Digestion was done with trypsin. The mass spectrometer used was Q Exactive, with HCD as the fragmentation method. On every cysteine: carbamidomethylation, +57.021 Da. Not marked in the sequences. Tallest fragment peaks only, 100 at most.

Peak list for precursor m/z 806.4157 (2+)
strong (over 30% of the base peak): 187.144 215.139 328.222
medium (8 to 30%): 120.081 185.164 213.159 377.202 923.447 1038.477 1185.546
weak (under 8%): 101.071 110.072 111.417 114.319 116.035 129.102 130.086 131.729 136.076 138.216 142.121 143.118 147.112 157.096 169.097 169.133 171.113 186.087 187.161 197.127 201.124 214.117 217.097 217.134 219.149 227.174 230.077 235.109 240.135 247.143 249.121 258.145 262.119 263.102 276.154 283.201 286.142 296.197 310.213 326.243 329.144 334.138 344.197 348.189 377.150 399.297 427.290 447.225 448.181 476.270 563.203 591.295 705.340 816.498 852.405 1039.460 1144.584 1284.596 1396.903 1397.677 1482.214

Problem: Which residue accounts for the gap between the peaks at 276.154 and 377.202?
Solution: The separation is 101.048, consistent with threonine (T) at residue mass 101.048.

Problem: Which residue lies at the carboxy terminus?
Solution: K (lysine).

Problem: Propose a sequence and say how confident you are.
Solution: TLLVFDAFNDVTEK 99%

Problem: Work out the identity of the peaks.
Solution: 120.081 Imm-F | 129.102 y1-H2O | 130.086 y1-NH3 | 147.112 y1 | 185.164 LV-CO internal | 187.144 a2 | 197.127 b2-H2O | 201.124 VT internal | 213.159 LV internal | 215.139 b2 | 219.149 VF-CO internal | 227.174 LL internal | 230.077 ND internal | 235.109 FD-CO internal | 247.143 VF internal | 258.145 y2-H2O | 262.119 FN internal | 263.102 FD internal | 276.154 y2 | 310.213 b3-H2O | 326.243 LLV internal | 328.222 b3 | 329.144 NDV internal | 334.138 FDA internal | 377.202 y3 | 399.297 a4 | 427.290 b4 | 448.181 DAFN internal | 476.270 y4 | 591.295 y5 | 705.340 y6 | 852.405 y7 | 923.447 y8 | 1038.477 y9 | 1185.546 y10 | 1284.596 y11